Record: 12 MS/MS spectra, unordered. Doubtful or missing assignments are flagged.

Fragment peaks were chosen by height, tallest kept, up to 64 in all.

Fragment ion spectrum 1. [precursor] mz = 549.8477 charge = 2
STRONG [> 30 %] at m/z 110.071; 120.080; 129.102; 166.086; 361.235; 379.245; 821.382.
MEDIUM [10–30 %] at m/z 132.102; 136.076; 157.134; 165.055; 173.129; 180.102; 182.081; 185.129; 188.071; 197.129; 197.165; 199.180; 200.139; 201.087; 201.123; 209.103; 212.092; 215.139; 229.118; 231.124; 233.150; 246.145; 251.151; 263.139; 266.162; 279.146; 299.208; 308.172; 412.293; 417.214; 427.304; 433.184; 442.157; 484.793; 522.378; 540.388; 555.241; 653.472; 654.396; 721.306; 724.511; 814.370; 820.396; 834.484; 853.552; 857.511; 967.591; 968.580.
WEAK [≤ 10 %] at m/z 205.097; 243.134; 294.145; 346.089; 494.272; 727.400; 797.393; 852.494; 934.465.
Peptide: KIGKIIAENL
Est. probability: 90%
Precursor mass error: +0.0 ppm | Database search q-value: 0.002
Ions assigned: {"132.102": "y1", "229.118": "y2-NH3", "246.145": "y2", "299.208": "b3", "427.304": "b4", "522.378": "b5-H2O", "540.388": "b5", "653.472": "b6", "724.511": "b7", "853.552": "b8", "857.511": "y8", "967.591": "b9"}

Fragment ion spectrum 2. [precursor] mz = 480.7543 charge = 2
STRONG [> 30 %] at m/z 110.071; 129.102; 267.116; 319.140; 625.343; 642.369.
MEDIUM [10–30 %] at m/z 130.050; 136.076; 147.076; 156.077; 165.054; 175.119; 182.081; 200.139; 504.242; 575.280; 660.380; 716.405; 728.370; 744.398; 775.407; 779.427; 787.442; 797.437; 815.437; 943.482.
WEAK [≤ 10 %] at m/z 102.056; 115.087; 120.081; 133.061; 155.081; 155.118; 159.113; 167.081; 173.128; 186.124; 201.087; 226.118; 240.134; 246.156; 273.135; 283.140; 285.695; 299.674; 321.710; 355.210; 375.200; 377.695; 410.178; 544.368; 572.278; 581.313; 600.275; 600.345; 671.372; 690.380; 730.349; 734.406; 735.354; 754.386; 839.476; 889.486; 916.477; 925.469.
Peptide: none found

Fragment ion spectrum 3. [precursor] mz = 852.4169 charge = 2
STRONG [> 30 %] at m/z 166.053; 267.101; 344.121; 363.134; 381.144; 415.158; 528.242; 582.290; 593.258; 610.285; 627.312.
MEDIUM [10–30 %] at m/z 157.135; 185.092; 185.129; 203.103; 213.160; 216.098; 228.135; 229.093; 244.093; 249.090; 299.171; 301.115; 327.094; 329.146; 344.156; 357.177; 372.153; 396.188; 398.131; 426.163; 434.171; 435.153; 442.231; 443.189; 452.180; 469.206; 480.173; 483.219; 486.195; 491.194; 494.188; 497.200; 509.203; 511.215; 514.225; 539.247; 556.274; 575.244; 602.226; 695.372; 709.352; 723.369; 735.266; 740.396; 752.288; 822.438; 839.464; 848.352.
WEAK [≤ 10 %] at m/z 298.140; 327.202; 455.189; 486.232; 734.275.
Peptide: LANNDVIVINEGANTM[Oxidation]
Est. probability: 99%
Precursor mass error: -0.2 ppm | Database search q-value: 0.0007
Ions assigned: {"157.135": "a2", "166.053": "y1", "185.129": "b2", "203.103": "y2-CH4SO", "213.160": "internal VI", "216.098": "internal NT", "228.135": "internal IN", "229.093": "internal NN", "244.093": "internal NE", "249.090": "y2-H2O", "267.101": "y2", "299.171": "b3", "301.115": "internal NEG", "327.202": "internal VIN", "329.146": "internal NDV", "344.121": "internal NND", "344.156": "internal GANT", "357.177": "internal INE", "363.134": "y3-H2O", "372.153": "internal NEGA", "381.144": "y3", "396.188": "b4-NH3", "415.158": "internal ANND", "434.171": "y4-H2O", "435.153": "y4-NH3", "442.231": "internal NDVI", "443.189": "internal NNDV", "452.180": "y4", "491.194": "y5-H2O", "509.203": "y5", "511.215": "b5-NH3", "528.242": "b5", "610.285": "b6-NH3", "627.312": "b6", "723.369": "b7-NH3", "734.275": "y7-H2O", "735.266": "y7-NH3", "740.396": "b7", "752.288": "y7", "822.438": "b8-NH3", "839.464": "b8", "848.352": "y8-NH3"}

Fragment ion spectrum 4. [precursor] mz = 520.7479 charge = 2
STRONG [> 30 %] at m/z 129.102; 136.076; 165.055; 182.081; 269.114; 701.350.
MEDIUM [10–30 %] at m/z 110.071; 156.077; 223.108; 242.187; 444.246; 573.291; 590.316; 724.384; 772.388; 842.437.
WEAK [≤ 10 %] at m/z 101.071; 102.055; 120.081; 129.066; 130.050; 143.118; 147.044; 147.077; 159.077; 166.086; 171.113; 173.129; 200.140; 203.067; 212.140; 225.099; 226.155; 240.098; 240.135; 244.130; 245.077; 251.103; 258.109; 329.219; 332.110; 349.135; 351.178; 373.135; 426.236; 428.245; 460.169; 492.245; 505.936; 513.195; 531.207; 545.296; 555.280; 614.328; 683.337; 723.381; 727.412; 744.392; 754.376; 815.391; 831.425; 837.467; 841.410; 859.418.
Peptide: KLSDEQASY
Est. probability: 99%
Precursor mass error: -0.9 ppm | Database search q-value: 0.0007
Ions assigned: {"101.071": "imm(Q)", "102.055": "imm(E)", "136.076": "imm(Y)", "159.077": "internal AS", "182.081": "y1", "203.067": "internal SD", "240.098": "internal EQ-H2O", "242.187": "b2", "245.077": "internal DE", "251.103": "y2-H2O", "258.109": "internal EQ", "269.114": "y2", "329.219": "b3", "332.110": "internal SDE", "351.178": "b6^2+", "373.135": "internal DEQ", "426.236": "b4-H2O", "444.246": "b4", "460.169": "internal SDEQ", "545.296": "a5", "555.280": "b5-H2O", "573.291": "b5", "683.337": "b6-H2O", "701.350": "b6", "744.392": "a7", "754.376": "b7-H2O", "772.388": "b7", "831.425": "a8", "841.410": "b8-H2O", "859.418": "b8"}

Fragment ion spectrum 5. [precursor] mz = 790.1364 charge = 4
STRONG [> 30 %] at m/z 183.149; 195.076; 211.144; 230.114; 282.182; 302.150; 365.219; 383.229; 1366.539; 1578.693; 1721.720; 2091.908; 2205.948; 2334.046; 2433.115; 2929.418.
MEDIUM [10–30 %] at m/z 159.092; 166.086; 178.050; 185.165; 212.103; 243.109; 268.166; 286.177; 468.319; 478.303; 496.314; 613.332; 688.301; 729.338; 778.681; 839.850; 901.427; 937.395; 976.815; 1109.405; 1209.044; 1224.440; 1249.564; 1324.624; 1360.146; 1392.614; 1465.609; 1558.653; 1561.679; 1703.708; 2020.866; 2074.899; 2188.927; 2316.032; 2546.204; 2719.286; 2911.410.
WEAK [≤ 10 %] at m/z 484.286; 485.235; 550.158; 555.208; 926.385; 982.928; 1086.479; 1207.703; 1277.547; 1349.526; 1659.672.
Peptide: TQPIATIVKNAGLEPSSIIDEVTGNSNTSY plus a calcium ion in place of two protons (+37.947 Da), site not determined
Est. probability: 40%
Ions assigned: {"212.103": "b2-H2O", "230.114": "b2", "243.109": "internal NAG", "268.166": "internal IAT-H2O", "282.182": "internal PIA", "286.177": "internal IAT", "383.229": "internal PIAT", "496.314": "internal PIATI", "1109.405": "y10", "1224.440": "y11", "1703.708": "y16-H2O", "1721.720": "y16", "2020.866": "y19", "2091.908": "y20", "2188.927": "y21-NH3", "2205.948": "y21", "2316.032": "y22-H2O", "2334.046": "y22", "2433.115": "y23", "2546.204": "y24", "2911.410": "y28-NH3"}

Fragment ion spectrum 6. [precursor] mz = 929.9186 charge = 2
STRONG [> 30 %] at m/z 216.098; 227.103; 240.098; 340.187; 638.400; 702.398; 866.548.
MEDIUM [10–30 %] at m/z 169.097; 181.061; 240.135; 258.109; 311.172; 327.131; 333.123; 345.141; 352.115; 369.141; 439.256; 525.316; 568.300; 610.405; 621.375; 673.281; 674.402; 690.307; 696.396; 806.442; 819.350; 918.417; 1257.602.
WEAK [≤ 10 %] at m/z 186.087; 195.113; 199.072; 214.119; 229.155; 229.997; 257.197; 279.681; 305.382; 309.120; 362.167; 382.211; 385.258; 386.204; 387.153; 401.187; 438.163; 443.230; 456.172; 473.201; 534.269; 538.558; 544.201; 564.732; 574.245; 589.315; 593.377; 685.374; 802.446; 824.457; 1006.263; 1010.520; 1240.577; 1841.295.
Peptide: SQEQEPEIVEKQADND
Est. probability: 90%
Precursor mass error: -0.1 ppm | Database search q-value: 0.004
Ions assigned: {"199.072": "b2-NH3", "216.098": "b2", "327.131": "b3-H2O", "340.187": "internal PEI", "345.141": "b3", "369.141": "internal EQE-H2O", "386.204": "internal EKQ", "387.153": "internal EQE", "439.256": "internal PEIV", "456.172": "b4-NH3", "473.201": "b4", "544.201": "y5-H2O", "568.300": "internal PEIVE", "673.281": "y6-NH3", "690.307": "y6", "696.396": "internal PEIVEK", "819.350": "y7", "918.417": "y8", "1240.577": "y11-NH3", "1257.602": "y11"}

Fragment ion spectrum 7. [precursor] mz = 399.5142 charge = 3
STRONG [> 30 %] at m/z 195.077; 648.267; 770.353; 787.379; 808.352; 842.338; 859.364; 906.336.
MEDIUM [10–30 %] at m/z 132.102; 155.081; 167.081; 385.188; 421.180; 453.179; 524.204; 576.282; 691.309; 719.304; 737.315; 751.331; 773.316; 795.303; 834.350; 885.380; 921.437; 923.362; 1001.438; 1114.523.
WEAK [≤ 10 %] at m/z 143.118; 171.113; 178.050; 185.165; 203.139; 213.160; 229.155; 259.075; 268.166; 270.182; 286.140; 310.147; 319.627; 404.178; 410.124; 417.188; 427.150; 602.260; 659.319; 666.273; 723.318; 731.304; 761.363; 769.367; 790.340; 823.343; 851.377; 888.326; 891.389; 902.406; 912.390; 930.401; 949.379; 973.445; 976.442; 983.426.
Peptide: QM[Oxidation]GIGAVPDAAL and a calcium ion in place of two protons (+37.947 Da), position not fixed by the fragments
Est. probability: 90%
Ions assigned: {"132.102": "y1", "203.139": "y2", "259.075": "b2-NH3", "427.150": "y4", "524.204": "y5", "751.331": "y8", "859.364": "b9-CH4SO", "906.336": "b9-NH3", "921.437": "y10", "923.362": "b9", "930.401": "b10-CH4SO", "1001.438": "b11-CH4SO"}

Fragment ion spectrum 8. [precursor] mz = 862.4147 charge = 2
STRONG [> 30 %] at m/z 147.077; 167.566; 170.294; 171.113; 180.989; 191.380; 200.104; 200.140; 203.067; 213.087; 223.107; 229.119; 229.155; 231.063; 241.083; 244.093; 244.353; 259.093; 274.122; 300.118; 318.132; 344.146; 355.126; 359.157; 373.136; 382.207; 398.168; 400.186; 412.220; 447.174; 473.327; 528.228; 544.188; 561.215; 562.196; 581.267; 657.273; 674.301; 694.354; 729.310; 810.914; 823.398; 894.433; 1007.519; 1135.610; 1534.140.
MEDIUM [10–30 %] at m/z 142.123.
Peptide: LDDDEKLAEIRENY with an M+1 precursor
Est. probability: 99%
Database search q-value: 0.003
Ions assigned: {"229.119": "b2", "344.146": "b3", "581.267": "y4", "694.354": "y5", "823.398": "y6", "894.433": "y7", "1007.519": "y8", "1135.610": "y9"}

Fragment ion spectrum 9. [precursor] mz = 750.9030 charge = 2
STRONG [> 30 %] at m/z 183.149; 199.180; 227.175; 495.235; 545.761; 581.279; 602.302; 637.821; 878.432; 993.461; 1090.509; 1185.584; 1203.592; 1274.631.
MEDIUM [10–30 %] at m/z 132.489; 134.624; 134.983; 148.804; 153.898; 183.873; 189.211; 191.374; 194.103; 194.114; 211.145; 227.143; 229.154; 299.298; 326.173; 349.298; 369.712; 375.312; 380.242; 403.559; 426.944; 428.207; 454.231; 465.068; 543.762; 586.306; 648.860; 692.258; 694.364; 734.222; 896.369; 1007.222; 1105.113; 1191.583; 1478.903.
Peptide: LLAPIDAQEPILGL, carrying a calcium ion in place of two protons (+37.947 Da) at an undetermined site
Est. probability: 30%
Alternatives: LLAIEHETHLDLP [25%]
Ions assigned, assuming the first: {"199.180": "a2", "227.175": "b2", "326.173": "internal PID", "692.258": "internal PIDAQE[Cation:Ca]", "878.432": "y8", "993.461": "y9", "1185.584": "y11-H2O", "1203.592": "y11", "1274.631": "y12"}

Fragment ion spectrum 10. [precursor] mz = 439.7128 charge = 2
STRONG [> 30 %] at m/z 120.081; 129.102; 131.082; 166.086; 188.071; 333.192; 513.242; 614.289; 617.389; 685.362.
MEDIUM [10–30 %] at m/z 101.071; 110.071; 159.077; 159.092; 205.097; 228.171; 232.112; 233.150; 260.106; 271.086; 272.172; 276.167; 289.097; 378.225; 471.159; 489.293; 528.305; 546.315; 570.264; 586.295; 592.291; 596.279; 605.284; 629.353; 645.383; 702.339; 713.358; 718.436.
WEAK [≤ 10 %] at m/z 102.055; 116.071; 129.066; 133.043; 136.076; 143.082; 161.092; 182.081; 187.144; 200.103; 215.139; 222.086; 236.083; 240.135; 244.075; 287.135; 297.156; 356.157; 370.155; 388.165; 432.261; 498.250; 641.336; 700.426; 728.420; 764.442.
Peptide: SAQC[Carbamidomethyl]VKW
Est. probability: 90%
Precursor mass error: -0.7 ppm | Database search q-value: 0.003
Ions assigned: {"101.071": "imm(Q)", "131.082": "a2", "133.043": "imm(C(cam))", "159.077": "b2", "159.092": "imm(W)", "205.097": "y1", "287.135": "b3", "333.192": "y2", "432.261": "y3", "592.291": "y4"}

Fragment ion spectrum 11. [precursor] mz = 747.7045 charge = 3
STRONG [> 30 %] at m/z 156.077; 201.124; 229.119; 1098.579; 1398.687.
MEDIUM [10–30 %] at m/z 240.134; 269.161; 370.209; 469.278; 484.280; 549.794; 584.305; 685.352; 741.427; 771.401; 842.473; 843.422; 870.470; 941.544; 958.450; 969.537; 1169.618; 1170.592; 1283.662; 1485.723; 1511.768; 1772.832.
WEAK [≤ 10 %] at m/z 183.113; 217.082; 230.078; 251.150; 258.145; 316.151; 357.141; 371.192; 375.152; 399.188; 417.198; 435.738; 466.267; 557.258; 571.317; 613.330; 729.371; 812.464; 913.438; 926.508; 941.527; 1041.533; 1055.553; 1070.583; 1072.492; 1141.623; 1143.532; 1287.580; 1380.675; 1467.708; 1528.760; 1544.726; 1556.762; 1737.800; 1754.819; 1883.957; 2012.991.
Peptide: DLEKERVVEANDSATDVTLH
Est. probability: 99%
Precursor mass error: -0.2 ppm | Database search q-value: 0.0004
Ions assigned: {"156.077": "y1", "201.124": "a2", "217.082": "internal TD", "229.119": "b2", "230.078": "internal ND", "240.134": "internal EK-H2O", "251.150": "y2-H2O", "258.145": "internal EK", "269.161": "y2", "316.151": "internal TDV", "370.209": "y3", "375.152": "internal DSAT", "417.198": "internal TDVT", "435.738": "b7^2+", "469.278": "y4", "549.794": "b9^2+", "584.305": "y5", "685.352": "y6", "771.401": "b6", "842.473": "a7", "843.422": "y8", "870.470": "b7", "941.544": "a8", "958.450": "y9", "969.537": "b8", "1070.583": "a9", "1072.492": "y10", "1098.579": "b9", "1141.623": "a10", "1143.532": "y11", "1169.618": "b10", "1283.662": "b11", "1380.675": "b12-H2O", "1398.687": "b12", "1467.708": "b13-H2O", "1485.723": "b13", "1528.760": "a14", "1556.762": "b14", "1754.819": "b16-H2O", "1772.832": "b16", "1883.957": "y17", "2012.991": "y18"}

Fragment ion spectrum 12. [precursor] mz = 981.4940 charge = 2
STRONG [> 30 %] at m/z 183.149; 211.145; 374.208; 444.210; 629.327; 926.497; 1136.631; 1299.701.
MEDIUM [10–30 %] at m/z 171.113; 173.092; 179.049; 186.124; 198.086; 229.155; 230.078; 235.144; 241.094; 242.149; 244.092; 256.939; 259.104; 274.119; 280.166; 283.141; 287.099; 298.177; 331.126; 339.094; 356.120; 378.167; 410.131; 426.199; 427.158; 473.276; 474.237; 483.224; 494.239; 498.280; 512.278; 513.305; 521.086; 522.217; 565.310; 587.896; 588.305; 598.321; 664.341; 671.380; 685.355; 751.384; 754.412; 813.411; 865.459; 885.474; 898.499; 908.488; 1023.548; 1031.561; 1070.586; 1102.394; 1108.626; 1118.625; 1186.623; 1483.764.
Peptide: LGASDGKPSLPIYVDNGSAT
Est. probability: 90%
Precursor mass error: -0.4 ppm | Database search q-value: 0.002
Ions assigned: {"171.113": "b2", "173.092": "y2-H2O", "241.094": "internal NGS-H2O", "242.149": "b3", "259.104": "internal NGS", "280.166": "internal PSL-H2O", "287.099": "internal DNG", "298.177": "internal PSL", "331.126": "internal GASD", "374.208": "internal PIY", "378.167": "internal YVD", "426.199": "b5-H2O", "444.210": "b5", "473.276": "internal PIYV", "483.224": "b6-H2O", "512.278": "b11^2+", "588.305": "internal PIYVD", "629.327": "b7", "671.380": "internal PSLPIY", "751.384": "y15-NH3^2+", "813.411": "b9", "898.499": "a10", "908.488": "b10-H2O", "926.497": "b10", "1023.548": "b11", "1118.625": "b12-H2O", "1136.631": "b12", "1299.701": "b13"}

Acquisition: Sample organism: Caenorhabditis elegans. Protease for the digest: chymotrypsin.